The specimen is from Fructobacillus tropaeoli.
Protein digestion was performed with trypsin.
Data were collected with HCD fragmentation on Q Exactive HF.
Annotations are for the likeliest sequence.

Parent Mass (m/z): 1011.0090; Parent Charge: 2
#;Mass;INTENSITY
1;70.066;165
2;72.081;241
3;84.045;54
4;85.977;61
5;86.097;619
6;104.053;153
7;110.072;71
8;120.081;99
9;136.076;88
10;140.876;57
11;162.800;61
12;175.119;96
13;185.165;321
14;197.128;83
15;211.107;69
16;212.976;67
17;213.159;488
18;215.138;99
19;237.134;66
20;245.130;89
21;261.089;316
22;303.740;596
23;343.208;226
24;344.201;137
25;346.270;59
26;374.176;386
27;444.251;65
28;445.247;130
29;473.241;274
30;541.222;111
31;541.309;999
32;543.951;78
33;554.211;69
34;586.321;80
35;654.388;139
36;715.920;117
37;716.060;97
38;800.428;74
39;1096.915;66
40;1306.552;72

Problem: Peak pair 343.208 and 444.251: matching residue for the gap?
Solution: Gap: 101.043 | Match: threonine (T) | Residue mass: 101.048

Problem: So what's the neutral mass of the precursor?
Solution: 2020.003 Da, from (m/z − 1.00728) × 2.

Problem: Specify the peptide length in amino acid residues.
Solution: Residue count: 18.

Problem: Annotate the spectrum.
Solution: 175.119 y1 +R, 343.208 y3 +PA, 444.251 y4 +T, 541.309 y5 +P, 654.388 y6 +I, 213.159 b2 +VI, 344.201 b3 +M, 473.241 b4 +E, 586.321 b5 +L, 800.428 y7-NH3, 185.165 a2, 445.247 a4, 245.130 internal IM, 261.089 internal ME, 374.176 internal IME, 70.066 imm. P, 72.081 imm. V, 84.045 imm. E-H2O, 86.097 imm. L/I, 104.053 imm. M, 136.076 imm. Y

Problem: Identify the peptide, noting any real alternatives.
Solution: VIMELMDAVDSYIPTPAR
Chance of being right: 99%
Runners-up: -